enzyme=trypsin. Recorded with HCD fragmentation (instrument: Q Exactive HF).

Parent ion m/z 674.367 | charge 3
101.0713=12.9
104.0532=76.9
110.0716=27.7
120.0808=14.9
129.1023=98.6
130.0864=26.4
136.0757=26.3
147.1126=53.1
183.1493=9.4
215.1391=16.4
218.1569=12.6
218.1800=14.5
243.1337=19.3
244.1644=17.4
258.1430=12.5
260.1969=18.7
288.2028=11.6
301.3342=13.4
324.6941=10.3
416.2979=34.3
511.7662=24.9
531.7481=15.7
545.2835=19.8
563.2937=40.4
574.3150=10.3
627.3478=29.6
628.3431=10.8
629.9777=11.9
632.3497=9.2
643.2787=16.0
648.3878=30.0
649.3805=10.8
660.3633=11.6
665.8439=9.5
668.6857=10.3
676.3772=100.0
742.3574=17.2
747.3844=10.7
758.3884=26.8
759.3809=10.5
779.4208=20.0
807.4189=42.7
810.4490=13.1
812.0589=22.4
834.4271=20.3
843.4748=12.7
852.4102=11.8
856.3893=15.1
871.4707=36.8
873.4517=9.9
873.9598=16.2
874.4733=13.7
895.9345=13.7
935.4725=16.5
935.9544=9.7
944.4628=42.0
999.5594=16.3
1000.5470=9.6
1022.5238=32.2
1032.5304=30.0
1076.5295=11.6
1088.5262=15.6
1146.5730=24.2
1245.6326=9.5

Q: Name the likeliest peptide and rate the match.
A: {"REIIDMIKPDHVEGIQK": "99%"}

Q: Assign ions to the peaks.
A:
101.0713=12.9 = Q immonium
104.0532=76.9 = M immonium
110.0716=27.7 = H immonium
120.0808=14.9 = unassigned
129.1023=98.6 = y1-H2O
130.0864=26.4 = y1-NH3
136.0757=26.3 = unassigned
147.1126=53.1 = y1
183.1493=9.4 = unassigned
215.1391=16.4 = unassigned
218.1569=12.6 = unassigned
218.1800=14.5 = unassigned
243.1337=19.3 = unassigned
244.1644=17.4 = unassigned
258.1430=12.5 = y2-NH3
260.1969=18.7 = unassigned
288.2028=11.6 = unassigned
301.3342=13.4 = unassigned
324.6941=10.3 = unassigned
416.2979=34.3 = unassigned
511.7662=24.9 = y9 2+
531.7481=15.7 = unassigned
545.2835=19.8 = unassigned
563.2937=40.4 = unassigned
574.3150=10.3 = y5
627.3478=29.6 = b5
628.3431=10.8 = unassigned
629.9777=11.9 = unassigned
632.3497=9.2 = y11 2+
643.2787=16.0 = unassigned
648.3878=30.0 = unassigned
649.3805=10.8 = unassigned
660.3633=11.6 = unassigned
665.8439=9.5 = b11-H2O 2+
668.6857=10.3 = prec-NH3 3+
676.3772=100.0 = unassigned
742.3574=17.2 = unassigned
747.3844=10.7 = unassigned
758.3884=26.8 = b6
759.3809=10.5 = unassigned
779.4208=20.0 = unassigned
807.4189=42.7 = unassigned
810.4490=13.1 = y7
812.0589=22.4 = unassigned
834.4271=20.3 = unassigned
843.4748=12.7 = a7
852.4102=11.8 = unassigned
856.3893=15.1 = unassigned
871.4707=36.8 = b7
873.4517=9.9 = unassigned
873.9598=16.2 = b15 2+
874.4733=13.7 = unassigned
895.9345=13.7 = unassigned
935.4725=16.5 = unassigned
935.9544=9.7 = unassigned
944.4628=42.0 = unassigned
999.5594=16.3 = b8
1000.5470=9.6 = unassigned
1022.5238=32.2 = y9
1032.5304=30.0 = unassigned
1076.5295=11.6 = unassigned
1088.5262=15.6 = unassigned
1146.5730=24.2 = unassigned
1245.6326=9.5 = unassigned
Apparently also in the isolation window: FRASTIMPSSSFHVNPTSSEDLRK, charge 4, m/z 674.34; its peaks: y3 416.2979, b5 563.2937, y5 660.3633, b6 676.3772, b7 807.4189, y7 834.4271, y8 935.4725, y9 1032.5304, y10 1146.5730